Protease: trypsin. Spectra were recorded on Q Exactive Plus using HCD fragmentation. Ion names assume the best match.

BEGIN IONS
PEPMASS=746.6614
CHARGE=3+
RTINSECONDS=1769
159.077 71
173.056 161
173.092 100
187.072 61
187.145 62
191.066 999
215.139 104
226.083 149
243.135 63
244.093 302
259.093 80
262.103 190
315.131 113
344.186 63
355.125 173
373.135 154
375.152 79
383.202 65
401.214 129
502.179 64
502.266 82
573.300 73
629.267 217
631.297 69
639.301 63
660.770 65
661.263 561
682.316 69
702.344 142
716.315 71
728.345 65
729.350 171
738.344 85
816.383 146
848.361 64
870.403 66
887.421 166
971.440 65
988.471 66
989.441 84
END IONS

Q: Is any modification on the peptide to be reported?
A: Yes, the peptide carries a diglycine remnant of ubiquitin on K3.

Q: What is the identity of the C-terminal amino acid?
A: Aspartate [D].

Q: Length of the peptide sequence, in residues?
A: 21 residues long.

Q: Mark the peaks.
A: {"y2 +GD": 191.07, "y3 +A": 262.10, "b2 +AS": 159.08, "b3 +K[GG]": 401.21, "b4 +T": 502.27, "b5 +A": 573.30, "b6 +E": 702.34, "b7 +N": 816.38, "b8 +A": 887.42, "b9 +T": 988.47, "b14^2": 738.34, "y2-18": 173.06, "y3-18": 244.09, "y4-18": 373.14, "b3-18": 383.20, "b8-17": 870.40, "b9-17": 971.44, "b14-18^2": 729.35, "internal TA": 173.09, "internal GE": 187.07, "internal TL-28": 187.15, "internal TL": 215.14, "internal LE": 243.14, "internal EE": 259.09, "internal AEN": 315.13, "internal TSGE": 375.15, "internal EENE": 502.18}

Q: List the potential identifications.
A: ASK[GG]TAENATSGETLEENEAGD (very strong, 99%)

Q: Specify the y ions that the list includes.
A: y2 and y3.

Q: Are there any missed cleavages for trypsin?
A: No.

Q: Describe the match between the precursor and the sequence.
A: The expected m/z is 746.6595, making the error +2.5 ppm.

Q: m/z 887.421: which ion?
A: What appears at m/z 887.421 is b8, namely the first 8 residues (ASKTAENA), charge 1+.